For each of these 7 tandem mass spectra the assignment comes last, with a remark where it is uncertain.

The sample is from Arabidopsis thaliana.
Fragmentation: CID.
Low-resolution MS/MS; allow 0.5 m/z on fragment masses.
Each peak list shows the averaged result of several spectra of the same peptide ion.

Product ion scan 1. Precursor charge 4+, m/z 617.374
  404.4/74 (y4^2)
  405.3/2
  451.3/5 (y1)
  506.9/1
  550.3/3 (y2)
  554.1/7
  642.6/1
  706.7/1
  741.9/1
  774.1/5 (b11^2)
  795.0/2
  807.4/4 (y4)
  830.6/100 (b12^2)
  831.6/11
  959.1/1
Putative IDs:
- (itraq8)-ILNPELAIQHILPC(cam)VK(itraq8) [0.35]
- (itraq8)-ILNPEIAIQHILPC(cam)VK(itraq8) [0.35]
- (itraq8)-LLNPELAIQHILPC(cam)VK(itraq8) [0.20]
Mass alone cannot separate the I and L versions.

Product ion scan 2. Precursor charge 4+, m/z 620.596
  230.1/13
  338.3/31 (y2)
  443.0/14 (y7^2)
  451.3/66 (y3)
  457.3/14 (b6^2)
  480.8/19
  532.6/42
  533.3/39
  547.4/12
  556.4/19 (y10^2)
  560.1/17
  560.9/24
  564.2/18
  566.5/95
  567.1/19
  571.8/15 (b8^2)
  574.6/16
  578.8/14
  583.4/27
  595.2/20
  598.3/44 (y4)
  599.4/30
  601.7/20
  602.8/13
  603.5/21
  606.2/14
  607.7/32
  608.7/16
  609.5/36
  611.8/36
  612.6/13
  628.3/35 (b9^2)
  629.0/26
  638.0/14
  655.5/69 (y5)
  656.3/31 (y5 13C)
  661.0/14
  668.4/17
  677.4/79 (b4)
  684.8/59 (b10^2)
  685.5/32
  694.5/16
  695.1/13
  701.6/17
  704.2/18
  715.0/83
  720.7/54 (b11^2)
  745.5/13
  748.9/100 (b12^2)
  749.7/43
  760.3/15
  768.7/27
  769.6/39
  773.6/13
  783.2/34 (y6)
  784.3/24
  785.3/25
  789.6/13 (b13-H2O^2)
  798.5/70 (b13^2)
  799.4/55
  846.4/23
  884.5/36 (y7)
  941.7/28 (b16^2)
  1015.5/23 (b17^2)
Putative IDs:
- (itraq8)-TALSHVDNLIAGVTQGFLYR [0.99]

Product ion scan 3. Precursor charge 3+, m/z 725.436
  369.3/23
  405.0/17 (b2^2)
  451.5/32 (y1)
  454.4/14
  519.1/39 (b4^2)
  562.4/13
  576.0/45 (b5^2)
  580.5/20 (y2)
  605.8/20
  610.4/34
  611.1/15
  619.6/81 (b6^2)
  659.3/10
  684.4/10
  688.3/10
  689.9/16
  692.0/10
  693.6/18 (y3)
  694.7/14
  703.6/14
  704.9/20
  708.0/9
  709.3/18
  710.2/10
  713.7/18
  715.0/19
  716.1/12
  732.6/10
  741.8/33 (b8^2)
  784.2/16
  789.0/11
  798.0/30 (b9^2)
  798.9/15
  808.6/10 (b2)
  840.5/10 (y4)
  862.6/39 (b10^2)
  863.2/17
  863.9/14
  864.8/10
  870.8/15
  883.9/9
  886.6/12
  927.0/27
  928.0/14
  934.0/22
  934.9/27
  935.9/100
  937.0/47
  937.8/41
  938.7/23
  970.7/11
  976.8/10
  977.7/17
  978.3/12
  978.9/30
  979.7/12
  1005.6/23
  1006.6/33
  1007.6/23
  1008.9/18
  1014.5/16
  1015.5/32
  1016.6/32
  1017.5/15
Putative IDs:
- (itraq8)-K(itraq8)AVENSPFLEK(itraq8) [0.99]

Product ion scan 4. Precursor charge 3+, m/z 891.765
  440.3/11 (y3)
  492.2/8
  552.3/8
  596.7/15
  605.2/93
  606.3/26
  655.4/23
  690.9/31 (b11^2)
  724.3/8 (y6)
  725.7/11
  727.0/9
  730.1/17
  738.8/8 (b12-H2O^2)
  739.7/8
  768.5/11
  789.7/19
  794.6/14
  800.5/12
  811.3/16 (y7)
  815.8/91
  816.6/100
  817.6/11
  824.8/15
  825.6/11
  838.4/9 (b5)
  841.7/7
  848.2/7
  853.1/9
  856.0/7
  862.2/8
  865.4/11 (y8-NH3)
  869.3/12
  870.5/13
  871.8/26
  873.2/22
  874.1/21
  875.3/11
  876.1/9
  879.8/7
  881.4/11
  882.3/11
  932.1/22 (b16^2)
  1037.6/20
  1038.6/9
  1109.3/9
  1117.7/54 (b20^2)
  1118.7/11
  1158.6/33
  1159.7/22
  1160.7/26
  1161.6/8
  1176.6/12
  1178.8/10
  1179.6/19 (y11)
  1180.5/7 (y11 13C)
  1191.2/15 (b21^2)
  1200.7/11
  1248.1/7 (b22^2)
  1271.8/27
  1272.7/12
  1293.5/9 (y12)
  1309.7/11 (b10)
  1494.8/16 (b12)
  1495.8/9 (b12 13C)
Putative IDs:
- (itraq8)-DLSSMLTSAVANPEAASGNIFNC(cam) [0.90]

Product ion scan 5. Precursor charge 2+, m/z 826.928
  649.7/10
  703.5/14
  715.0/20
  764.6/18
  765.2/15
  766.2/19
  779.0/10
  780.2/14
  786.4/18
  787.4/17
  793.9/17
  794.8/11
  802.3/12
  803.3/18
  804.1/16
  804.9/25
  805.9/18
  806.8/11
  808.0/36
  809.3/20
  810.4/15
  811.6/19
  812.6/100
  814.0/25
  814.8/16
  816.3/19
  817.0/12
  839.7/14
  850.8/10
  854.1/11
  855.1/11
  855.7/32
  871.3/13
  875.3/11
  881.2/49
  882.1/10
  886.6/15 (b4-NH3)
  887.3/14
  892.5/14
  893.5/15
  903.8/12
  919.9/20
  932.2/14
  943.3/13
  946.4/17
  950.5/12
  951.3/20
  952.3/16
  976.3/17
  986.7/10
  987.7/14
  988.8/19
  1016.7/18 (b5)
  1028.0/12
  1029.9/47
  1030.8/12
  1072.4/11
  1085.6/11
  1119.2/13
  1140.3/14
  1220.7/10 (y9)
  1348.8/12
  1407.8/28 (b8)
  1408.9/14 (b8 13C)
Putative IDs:
- (itraq8)-QFHWLFEDAR [0.90]

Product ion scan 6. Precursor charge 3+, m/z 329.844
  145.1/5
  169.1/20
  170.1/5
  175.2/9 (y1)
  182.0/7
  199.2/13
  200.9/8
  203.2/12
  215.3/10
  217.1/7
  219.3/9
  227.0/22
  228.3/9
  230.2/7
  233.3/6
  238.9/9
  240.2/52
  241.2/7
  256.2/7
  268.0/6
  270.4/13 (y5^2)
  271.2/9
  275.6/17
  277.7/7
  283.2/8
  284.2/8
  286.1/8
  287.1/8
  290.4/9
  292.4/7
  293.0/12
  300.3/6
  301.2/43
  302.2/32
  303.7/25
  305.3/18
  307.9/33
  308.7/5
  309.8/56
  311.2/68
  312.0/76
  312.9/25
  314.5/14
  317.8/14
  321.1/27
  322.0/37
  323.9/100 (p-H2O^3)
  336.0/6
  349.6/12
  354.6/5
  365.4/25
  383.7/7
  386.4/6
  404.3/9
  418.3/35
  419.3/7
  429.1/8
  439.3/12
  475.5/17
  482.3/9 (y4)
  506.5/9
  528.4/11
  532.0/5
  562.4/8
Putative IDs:
- (itraq8)-SGGYGSR [0.80]

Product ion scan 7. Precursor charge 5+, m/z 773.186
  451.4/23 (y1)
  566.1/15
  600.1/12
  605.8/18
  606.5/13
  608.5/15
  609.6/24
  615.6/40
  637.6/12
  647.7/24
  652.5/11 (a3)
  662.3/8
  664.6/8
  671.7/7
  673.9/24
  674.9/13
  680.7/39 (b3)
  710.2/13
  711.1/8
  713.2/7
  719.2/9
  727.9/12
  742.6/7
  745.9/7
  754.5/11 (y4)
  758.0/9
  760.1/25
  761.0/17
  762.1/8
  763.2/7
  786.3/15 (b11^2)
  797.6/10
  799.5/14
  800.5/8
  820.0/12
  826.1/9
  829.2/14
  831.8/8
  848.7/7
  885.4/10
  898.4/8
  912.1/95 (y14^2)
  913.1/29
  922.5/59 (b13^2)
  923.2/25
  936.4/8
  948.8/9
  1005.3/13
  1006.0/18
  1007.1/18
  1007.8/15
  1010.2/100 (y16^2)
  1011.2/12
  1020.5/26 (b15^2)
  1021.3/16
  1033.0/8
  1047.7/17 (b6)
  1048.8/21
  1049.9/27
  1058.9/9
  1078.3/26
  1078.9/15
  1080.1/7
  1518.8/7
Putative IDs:
- (itraq8)-LM(ox)DYGFHGPTMSWPVPGTLMIEPTESESK(itraq8) [0.65]
- (itraq8)-LMDYGFHGPTM(ox)SWPVPGTLMIEPTESESK(itraq8) [0.20]
The fragments leave the site open.